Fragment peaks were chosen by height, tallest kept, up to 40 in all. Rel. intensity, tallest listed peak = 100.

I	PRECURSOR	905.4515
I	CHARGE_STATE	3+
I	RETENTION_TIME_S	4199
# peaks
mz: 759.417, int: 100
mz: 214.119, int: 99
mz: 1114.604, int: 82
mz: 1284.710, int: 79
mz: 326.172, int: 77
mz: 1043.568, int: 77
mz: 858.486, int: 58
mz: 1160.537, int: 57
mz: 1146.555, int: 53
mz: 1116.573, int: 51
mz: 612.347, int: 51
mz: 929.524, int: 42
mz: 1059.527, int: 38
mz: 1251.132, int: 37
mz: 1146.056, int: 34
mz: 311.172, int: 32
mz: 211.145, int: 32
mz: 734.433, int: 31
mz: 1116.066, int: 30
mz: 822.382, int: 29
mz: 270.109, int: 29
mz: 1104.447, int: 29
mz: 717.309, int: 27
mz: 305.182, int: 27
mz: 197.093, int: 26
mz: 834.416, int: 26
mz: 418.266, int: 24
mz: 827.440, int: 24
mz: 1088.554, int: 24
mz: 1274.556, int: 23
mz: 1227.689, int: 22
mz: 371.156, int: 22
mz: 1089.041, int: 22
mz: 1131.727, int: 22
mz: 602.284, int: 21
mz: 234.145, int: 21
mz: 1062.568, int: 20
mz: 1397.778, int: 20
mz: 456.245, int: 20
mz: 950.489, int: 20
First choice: VNPIDFEN[+0.9840]SEGNLGLANAVFGHLASK
ID confidence: 55%
Competing matches: VNPIDFENSEGN[+0.9840]LGLANAVFGHLASK, 40%
The site of the modification is ambiguous.
Protein: Adenylosuccinate lyase (purB, A0A6L9JF32); Organism: Photorhabdus laumondii
Ions assigned, taking the likeliest candidate:
234.145 → y2+
305.182 → y3+
418.266 → y4+
612.347 → y6+
759.417 → y7+
858.486 → y8+
929.524 → y9+
1043.568 → y10+
1114.604 → y11+
1227.689 → y12+
1284.710 → y13+
950.489 → y19++
1146.056 → y22++
1251.132 → y24++
834.416 → y24+++
214.119 → b2+
311.172 → b3+
197.093 → b2-NH3+
211.145 → internal PI
326.172 → internal PID
602.284 → internal PIDFE
717.309 → internal PIDFEN[+0.9840]
1146.555 → y22++ 13C

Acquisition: Taxonomy: Photorhabdus laumondii. Protease used: trypsin. Instrument of acquisition: Q Exactive.